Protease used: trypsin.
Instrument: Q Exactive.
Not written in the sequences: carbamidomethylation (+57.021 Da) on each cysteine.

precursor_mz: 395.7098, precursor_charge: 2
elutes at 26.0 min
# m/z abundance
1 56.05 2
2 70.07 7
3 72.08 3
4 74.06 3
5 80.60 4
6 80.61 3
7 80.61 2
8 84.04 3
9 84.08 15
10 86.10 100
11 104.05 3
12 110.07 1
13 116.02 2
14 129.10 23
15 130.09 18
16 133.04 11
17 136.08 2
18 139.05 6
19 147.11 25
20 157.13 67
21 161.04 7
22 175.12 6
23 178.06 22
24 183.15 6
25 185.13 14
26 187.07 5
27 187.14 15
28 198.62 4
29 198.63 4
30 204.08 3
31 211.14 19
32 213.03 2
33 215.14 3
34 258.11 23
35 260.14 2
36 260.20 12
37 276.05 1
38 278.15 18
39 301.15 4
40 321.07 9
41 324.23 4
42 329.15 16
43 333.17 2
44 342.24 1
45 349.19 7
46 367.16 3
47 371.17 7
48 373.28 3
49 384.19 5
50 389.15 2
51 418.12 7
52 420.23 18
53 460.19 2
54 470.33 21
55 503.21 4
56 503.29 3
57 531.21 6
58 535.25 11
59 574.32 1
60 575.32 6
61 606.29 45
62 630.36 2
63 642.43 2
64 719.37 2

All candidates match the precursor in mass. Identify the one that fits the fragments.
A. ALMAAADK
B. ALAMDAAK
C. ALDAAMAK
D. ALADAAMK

Final answer: D, ALADAAMK. Matching b and y ions: 5 for A, 5 for B, 6 for C and 8 for D.

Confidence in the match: almost certain, 99%
What each peak is: 147.11 (y1 +K); 278.15 (y2 +M); 349.19 (y3 +A); 420.23 (y4 +A); 535.25 (y5 +D); 606.29 (y6 +A); 719.37 (y7 +L); 185.13 (b2 +AL); 129.10 (y1-H2O); 130.09 (y1-NH3); 260.14 (y2-H2O); 157.13 (a2); 187.07 (AD internal); 258.11 (ADA internal); 329.15 (ADAA internal); 389.15 (DAAM internal); 84.08 (Imm-K-NH3); 86.10 (Imm-L/I); 104.05 (Imm-M)